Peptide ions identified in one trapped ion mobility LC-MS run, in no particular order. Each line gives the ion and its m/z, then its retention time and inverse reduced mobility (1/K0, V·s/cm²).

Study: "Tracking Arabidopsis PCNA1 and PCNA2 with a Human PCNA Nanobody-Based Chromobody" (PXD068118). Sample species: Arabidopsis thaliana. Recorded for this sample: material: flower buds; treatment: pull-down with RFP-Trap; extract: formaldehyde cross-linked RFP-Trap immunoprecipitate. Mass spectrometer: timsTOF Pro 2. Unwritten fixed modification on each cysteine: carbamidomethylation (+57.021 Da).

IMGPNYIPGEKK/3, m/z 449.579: 25.7 min, 1/K0 0.780
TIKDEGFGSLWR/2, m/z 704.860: 47.9 min, 1/K0 0.985
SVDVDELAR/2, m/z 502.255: 26.7 min, 1/K0 0.841
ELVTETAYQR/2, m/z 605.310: 20.5 min, 1/K0 0.900
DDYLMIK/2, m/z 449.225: 38.5 min, 1/K0 0.801
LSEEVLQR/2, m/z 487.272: 21.3 min, 1/K0 0.836
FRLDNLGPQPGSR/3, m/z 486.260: 34.1 min, 1/K0 0.777
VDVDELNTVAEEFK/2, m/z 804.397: 62.7 min, 1/K0 1.045
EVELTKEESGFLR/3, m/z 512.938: 38.6 min, 1/K0 0.822
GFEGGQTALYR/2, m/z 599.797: 25.2 min, 1/K0 0.910
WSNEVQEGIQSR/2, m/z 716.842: 22.7 min, 1/K0 0.970
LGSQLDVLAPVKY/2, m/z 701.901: 60.5 min, 1/K0 1.008
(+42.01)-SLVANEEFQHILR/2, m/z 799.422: 66.6 min, 1/K0 1.080
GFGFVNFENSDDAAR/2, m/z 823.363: 56.3 min, 1/K0 1.040
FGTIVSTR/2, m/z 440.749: 23.8 min, 1/K0 0.788
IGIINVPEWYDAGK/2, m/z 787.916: 68.0 min, 1/K0 1.044
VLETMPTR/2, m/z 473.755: 19.8 min, 1/K0 0.812
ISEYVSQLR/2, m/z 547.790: 26.1 min, 1/K0 0.868
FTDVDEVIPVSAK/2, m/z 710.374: 48.7 min, 1/K0 0.992
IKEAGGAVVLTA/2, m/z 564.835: 31.5 min, 1/K0 0.880
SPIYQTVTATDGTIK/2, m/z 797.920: 37.0 min, 1/K0 1.037
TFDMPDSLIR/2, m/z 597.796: 56.3 min, 1/K0 0.899
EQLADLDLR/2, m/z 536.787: 39.6 min, 1/K0 0.877
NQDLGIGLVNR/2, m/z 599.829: 39.6 min, 1/K0 0.918
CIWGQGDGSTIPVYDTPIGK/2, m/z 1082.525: 73.6 min, 1/K0 1.200
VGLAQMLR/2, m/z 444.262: 44.5 min, 1/K0 0.801
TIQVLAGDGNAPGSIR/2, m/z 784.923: 38.7 min, 1/K0 1.044
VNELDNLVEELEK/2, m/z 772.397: 72.0 min, 1/K0 1.029
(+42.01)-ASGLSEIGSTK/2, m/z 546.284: 33.0 min, 1/K0 0.885
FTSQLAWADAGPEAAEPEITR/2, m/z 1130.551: 57.8 min, 1/K0 1.217
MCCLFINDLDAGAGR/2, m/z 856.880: 60.7 min, 1/K0 1.070
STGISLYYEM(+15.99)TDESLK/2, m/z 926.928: 46.7 min, 1/K0 1.102
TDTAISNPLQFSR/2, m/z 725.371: 46.4 min, 1/K0 0.986
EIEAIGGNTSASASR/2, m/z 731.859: 18.0 min, 1/K0 0.978
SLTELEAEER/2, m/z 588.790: 24.6 min, 1/K0 0.879
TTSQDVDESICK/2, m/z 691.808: 15.1 min, 1/K0 0.952
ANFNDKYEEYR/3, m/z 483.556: 16.8 min, 1/K0 0.774
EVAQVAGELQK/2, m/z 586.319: 21.6 min, 1/K0 0.927
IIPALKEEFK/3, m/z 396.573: 38.4 min, 1/K0 0.780
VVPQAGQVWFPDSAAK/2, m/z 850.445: 51.3 min, 1/K0 1.063
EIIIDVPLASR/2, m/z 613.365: 61.9 min, 1/K0 0.917
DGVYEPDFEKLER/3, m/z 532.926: 41.8 min, 1/K0 0.823
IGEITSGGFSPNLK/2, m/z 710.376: 43.7 min, 1/K0 0.973
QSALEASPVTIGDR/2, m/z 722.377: 35.1 min, 1/K0 0.985
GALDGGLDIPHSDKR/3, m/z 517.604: 27.3 min, 1/K0 0.809
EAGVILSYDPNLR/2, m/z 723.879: 49.7 min, 1/K0 1.004
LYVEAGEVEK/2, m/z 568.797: 23.6 min, 1/K0 0.889
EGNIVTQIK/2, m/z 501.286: 24.1 min, 1/K0 0.835
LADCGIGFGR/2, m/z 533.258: 30.8 min, 1/K0 0.855
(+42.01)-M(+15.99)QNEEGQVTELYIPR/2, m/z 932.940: 53.0 min, 1/K0 1.143
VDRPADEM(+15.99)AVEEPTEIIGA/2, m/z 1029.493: 47.1 min, 1/K0 1.157
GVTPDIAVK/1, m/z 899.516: 26.1 min, 1/K0 1.223